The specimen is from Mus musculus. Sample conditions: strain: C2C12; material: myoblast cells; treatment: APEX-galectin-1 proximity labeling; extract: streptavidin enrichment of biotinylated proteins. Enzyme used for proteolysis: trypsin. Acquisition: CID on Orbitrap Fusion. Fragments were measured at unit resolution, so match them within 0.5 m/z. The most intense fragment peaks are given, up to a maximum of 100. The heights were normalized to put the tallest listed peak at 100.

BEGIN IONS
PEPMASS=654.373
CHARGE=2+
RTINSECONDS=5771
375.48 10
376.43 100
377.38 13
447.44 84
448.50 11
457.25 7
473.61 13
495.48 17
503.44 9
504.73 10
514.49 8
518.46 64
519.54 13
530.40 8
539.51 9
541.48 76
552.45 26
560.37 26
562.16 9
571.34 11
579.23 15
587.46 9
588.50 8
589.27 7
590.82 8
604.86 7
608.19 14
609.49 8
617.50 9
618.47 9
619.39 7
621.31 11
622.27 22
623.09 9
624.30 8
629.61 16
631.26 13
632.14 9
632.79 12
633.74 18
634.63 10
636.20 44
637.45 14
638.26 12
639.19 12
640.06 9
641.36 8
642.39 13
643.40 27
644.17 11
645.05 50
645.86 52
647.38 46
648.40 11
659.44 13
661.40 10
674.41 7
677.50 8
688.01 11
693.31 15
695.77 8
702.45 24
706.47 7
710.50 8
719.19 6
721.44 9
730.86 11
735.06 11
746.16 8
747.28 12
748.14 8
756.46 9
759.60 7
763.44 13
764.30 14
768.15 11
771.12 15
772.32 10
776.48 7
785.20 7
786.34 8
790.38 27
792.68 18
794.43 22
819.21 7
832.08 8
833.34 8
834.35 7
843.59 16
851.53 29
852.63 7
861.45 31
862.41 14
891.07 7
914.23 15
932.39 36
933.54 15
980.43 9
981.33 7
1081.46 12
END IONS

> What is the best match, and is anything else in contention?
IITEGFEAAK(tmt)
Reliability: 99%
Runners-up: none found

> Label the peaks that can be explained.
376.43 y1 | 377.38 y1 M+1 | 447.44 y2 | 448.50 y2 M+1 | 457.25 b4 | 518.46 y3 | 519.54 y3 M+1 | 541.48 y8^2 | 643.40 b6-H2O | 645.86 parent-H2O^2 | 647.38 y4 | 648.40 y4 M+1 | 661.40 b6 | 776.48 y5-H2O | 790.38 b7 | 794.43 y5 | 851.53 y6 | 852.63 y6 M+1 | 861.45 b8 | 862.41 b8 M+1 | 932.39 b9 | 933.54 b9 M+1 | 980.43 y7 | 981.33 y7 M+1 | 1081.46 y8

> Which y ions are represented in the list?
y1, y2, y3, y4, y5, y6, y7 and y8.

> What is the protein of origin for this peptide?
T-complex protein 1 subunit zeta (Cct6a, P80317), residues 118 to 127.